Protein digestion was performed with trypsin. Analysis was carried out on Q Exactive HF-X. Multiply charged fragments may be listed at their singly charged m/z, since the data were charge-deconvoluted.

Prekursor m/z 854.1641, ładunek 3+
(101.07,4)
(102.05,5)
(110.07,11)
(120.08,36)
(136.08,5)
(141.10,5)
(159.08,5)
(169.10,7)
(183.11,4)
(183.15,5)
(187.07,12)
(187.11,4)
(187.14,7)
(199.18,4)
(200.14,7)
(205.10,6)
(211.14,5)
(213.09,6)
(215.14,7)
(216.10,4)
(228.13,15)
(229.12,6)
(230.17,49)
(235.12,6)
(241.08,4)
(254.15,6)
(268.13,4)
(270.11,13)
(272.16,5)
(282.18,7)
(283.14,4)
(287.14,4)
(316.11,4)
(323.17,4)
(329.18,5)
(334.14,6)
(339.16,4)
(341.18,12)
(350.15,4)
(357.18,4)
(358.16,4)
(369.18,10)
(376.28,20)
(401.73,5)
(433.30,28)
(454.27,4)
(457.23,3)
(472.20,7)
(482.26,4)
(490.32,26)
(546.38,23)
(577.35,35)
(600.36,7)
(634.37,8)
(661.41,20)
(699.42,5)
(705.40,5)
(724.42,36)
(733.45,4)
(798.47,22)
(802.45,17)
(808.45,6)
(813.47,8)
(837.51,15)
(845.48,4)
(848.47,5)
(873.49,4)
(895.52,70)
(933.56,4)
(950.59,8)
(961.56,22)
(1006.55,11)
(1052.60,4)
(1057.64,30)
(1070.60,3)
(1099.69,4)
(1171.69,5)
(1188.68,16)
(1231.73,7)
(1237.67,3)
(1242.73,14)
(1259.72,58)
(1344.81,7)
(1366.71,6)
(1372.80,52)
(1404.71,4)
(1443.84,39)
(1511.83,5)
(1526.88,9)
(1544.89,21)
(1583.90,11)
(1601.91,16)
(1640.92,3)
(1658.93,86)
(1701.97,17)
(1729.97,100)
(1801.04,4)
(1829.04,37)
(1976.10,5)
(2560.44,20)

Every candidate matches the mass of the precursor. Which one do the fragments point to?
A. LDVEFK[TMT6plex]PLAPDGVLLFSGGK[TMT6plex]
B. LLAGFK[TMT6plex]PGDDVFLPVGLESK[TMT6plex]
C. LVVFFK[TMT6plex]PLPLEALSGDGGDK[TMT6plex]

LDVEFK[TMT6plex]PLAPDGVLLFSGGK[TMT6plex], candidate A.

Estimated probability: 0.99
Annotation: 230.17: tag ion, 120.08: immonium F, 724.42: y5, 577.35: y4, 433.30: y2, 490.32: y3, 961.56: b6, 376.28: y1, 837.51: y6, 1242.73: b9, 950.59: y7, 229.12: b2, 102.05: immonium E, 1511.83: b12, 1171.69: b8, 933.56: y7-NH3, 457.23: b4